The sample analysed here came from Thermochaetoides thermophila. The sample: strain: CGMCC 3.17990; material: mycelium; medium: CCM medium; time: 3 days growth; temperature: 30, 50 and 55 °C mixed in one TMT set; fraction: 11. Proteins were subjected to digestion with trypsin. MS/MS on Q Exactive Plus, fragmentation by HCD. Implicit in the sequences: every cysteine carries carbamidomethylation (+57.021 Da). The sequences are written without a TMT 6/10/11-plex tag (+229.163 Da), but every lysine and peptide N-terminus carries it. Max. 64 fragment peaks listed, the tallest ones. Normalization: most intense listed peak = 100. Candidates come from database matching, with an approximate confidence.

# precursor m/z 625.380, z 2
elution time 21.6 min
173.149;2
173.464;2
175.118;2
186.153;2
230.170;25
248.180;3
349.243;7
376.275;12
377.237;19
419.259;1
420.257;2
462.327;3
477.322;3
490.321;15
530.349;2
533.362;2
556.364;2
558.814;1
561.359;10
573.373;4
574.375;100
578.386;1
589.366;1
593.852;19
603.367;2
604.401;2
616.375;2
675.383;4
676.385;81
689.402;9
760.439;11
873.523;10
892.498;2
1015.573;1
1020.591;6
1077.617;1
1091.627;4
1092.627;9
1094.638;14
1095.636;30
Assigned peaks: 230.170 tag ion, 349.243 a1, 376.275 y1, 377.237 b1, 462.327 a2, 477.322 y2, 490.321 b2, 533.362 a3, 556.364 y3-H2O, 561.359 b3, 574.375 y3, 616.375 precursor-H2O++, 676.385 b4, 689.402 y4, 760.439 y5, 873.523 y6
Peptide call: FLADPTK, 99%
Modified residues: only the fixed ones
Elemental formula: C53[13C]8H98N10[15N]2O15
Monoisotopic mass: 1248.7484 Da
Explained intensity: 72%
Backbone bonds with an ion: 6 of 6
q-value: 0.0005
Neutral mass: 1248.745 Da
Residues whose order the peaks leave open: none